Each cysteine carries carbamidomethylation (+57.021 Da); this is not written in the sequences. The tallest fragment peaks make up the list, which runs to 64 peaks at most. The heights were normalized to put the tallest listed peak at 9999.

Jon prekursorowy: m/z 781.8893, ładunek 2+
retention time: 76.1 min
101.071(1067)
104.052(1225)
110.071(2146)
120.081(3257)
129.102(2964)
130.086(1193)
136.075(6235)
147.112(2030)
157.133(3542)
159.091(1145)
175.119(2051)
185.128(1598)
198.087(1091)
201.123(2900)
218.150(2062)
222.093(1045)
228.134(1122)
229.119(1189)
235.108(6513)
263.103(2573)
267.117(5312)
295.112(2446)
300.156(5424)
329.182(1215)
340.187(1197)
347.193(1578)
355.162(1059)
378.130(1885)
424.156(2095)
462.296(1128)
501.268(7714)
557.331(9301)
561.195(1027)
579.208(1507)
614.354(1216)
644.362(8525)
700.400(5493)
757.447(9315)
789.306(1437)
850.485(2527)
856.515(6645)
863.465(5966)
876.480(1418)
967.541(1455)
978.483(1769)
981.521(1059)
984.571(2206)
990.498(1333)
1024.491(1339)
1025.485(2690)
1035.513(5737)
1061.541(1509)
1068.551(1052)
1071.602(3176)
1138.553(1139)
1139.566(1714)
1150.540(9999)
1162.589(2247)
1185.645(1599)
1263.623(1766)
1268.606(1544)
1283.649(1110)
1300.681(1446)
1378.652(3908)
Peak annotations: y1 +K (147.112); y2 +A (218.150); y3 +E (347.193); y5 +PL (557.331); y6 +S (644.362); y7 +L (757.447); y8 +V (856.515); y9 +Q (984.571); y10 +S (1071.602); y11 +N (1185.645); y12 +D (1300.681); b2 +DF (263.103); b3 +D (378.130); b5 +NS (579.208); y1-H2O (129.102); y1-NH3 (130.086); y2-NH3 (201.123); y3-H2O (329.182); y9-NH3 (967.541); y12-NH3 (1283.649); b5-H2O (561.195); b7-NH3 (789.306); a2 (235.108); int QV (228.134); int PLE (340.187); imm(Q) (101.071); imm(F) (120.081)
Ranked matches:
* DFDNSQVLSPLEAK | near certain
Monoisotopic mass: 1561.7624 Da; Precursor mass error: +1.1 ppm; Share of listed intensity explained: 44%; Bond coverage: 11 of 13; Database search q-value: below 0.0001; Protein match: Transcription factor/nuclear export subunit 2 (TGME49_270930, S8F4P7); Protein positions: 1480-1493

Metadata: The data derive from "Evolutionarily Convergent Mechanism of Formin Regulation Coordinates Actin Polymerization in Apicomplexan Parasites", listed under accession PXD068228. Origin (species): Toxoplasma gondii ME49. The sample: strain: ME49; extract: in-gel tryptic digest. Proteins were digested with trypsin. For these measurements the instrument was Orbitrap Eclipse.